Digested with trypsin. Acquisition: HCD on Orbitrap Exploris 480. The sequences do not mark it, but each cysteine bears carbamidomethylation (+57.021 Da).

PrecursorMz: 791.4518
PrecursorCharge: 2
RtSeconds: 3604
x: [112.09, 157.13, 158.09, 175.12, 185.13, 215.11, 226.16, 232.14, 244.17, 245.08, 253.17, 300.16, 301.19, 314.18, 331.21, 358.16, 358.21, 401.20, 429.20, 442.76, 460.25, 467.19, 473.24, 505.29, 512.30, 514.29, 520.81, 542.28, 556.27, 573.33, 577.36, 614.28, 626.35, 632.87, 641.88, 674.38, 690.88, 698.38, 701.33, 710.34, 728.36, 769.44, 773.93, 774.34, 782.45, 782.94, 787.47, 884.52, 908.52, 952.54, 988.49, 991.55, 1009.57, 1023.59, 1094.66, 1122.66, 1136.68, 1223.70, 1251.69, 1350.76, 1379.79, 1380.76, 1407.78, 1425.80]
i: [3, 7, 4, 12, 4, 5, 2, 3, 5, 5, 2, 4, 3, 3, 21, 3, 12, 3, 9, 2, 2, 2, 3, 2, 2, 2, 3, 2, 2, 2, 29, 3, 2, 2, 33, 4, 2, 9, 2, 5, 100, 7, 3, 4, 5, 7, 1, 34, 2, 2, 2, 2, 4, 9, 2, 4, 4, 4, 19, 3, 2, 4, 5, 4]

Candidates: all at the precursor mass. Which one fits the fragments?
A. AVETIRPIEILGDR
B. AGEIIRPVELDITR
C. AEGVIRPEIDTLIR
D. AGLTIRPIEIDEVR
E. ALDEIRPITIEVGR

E, peptide ALDEIRPITIEVGR. Number of matched b and y ions: 11 for A, 2 for B, 3 for C, 2 for D and 25 for E.

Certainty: 99%
Identified fragments:
| m/z | ion |
|---|---|
| 175.12 | y1 |
| 232.14 | y2 |
| 331.21 | y3 |
| 460.25 | y4 |
| 573.33 | y5 |
| 674.38 | y6 |
| 787.47 | y7 |
| 884.52 | y8 |
| 442.76 | y8++ |
| 520.81 | y9++ |
| 577.36 | y10++ |
| 641.88 | y11++ |
| 185.13 | b2 |
| 300.16 | b3 |
| 429.20 | b4 |
| 542.28 | b5 |
| 698.38 | b6 |
| 908.52 | b8 |
| 1009.57 | b9 |
| 505.29 | b9++ |
| 1122.66 | b10 |
| 1251.69 | b11 |
| 626.35 | b11++ |
| 1350.76 | b12 |
| 1407.78 | b13 |
| 158.09 | y1-NH3 |
| 215.11 | y2-NH3 |
| 314.18 | y3-NH3 |
| 1023.59 | y9-NH3 |
| 512.30 | y9-NH3++ |
| 1136.68 | y10-NH3 |
| 632.87 | y11-H2O++ |
| 1380.76 | y12-NH3 |
| 690.88 | y12-NH3++ |
| 991.55 | b9-H2O |
| 157.13 | a2 |
| 401.20 | a4 |
| 514.29 | a5 |
| 1094.66 | a10 |
| 1223.70 | a11 |
| 1379.79 | a13 |
| 782.45 | precursor-H2O++ |
| 782.94 | precursor-NH3++ |
| 245.08 | int. DE |
| 358.16 | int. LDE |
| 112.09 | imm. R-NH3 |